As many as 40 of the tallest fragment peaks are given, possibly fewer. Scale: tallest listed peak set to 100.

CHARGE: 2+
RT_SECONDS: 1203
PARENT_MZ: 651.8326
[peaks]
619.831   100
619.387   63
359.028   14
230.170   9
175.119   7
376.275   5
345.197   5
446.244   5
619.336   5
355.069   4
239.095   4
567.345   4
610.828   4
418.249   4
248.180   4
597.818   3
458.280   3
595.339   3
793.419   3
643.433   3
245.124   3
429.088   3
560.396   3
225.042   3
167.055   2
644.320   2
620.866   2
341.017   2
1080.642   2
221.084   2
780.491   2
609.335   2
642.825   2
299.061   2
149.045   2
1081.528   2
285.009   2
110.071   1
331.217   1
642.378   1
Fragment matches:
175.119,y1 +R
609.335,y5
331.217,b1 +[+229.1629]-T
446.244,b2 +D
245.124,y2-NH3
793.419,y7-CH4SO
418.249,a2
619.831,precursor-CH4SO++
642.825,precursor-H2O++
230.170,intact tag
Putative IDs:
1. [+229.1629]-TDM[+15.9949]TFTVSR | 0.90
Mods: a TMT 6/10/11-plex tag on the N-terminus and oxidation on M3
Elemental formula: C52[13C]4H92N13[15N]O19S
Monoisotopic mass: 1301.6488 Da
Mass error: +1.4 ppm
Intensity explained: 46%
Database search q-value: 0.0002
Order not shown by the fragments: M3-T4, F5-S8

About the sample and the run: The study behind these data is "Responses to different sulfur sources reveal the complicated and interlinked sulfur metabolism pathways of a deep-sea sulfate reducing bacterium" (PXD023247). Sample species: Oceanidesulfovibrio marinus. Proteins were subjected to digestion with trypsin. Acquired on Q Exactive Plus with HCD.